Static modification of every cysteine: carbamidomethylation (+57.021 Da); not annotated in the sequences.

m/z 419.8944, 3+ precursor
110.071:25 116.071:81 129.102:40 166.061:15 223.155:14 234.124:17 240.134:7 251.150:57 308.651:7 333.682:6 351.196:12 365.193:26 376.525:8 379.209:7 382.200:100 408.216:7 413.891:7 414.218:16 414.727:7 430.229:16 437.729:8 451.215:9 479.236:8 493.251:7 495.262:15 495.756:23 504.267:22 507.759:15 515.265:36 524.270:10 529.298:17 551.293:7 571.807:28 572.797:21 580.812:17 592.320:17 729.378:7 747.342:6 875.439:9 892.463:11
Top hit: LHQNVHVGEKP
Match probability: 0.99
Modified residues: none; Formula: C55H88N18O16; Calculated monoisotopic mass: 1256.6626 Da; Measured neutral mass: 1256.661 Da
Fragment assignments: 110.071 = H immonium, 116.071 = y1, 223.155 = a2, 251.150 = b2, 333.682 = y6(2+), 365.193 = b6(2+), 379.209 = b3, 382.200 = y10(3+), 413.891 = parent-H2O(3+), 414.218 = parent-NH3(3+), 414.727 = b7(2+), 430.229 = y4, 479.236 = internal HQNV, 493.251 = b4, 495.262 = y9-H2O(2+), 495.756 = y9-NH3(2+), 504.267 = y9(2+), 507.759 = b9(2+), 529.298 = y5, 571.807 = b10(2+), 572.797 = y10(2+), 592.320 = b5, 729.378 = b6

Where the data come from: Frag. method: HCD. Source: synthetic peptides.